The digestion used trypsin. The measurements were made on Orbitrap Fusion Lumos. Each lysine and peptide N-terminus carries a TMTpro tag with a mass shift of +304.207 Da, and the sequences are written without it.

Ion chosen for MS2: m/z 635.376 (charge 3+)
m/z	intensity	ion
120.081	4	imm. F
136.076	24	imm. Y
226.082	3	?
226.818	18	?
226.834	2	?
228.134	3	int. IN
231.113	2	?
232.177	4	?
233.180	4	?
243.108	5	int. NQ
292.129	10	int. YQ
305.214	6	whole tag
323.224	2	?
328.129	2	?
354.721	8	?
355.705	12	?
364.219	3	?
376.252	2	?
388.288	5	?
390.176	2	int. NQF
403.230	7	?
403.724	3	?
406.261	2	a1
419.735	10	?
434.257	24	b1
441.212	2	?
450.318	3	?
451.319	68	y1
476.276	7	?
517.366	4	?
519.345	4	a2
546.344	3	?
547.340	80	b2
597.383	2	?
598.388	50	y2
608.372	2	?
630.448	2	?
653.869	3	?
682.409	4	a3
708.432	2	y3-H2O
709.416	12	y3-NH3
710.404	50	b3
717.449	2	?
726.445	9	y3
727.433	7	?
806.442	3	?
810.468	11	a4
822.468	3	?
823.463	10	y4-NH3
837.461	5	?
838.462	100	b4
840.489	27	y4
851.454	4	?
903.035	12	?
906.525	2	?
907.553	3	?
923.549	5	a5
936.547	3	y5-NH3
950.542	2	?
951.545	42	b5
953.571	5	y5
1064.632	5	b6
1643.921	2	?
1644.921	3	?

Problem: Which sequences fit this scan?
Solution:
1) EIYQLINQFK, probability 99%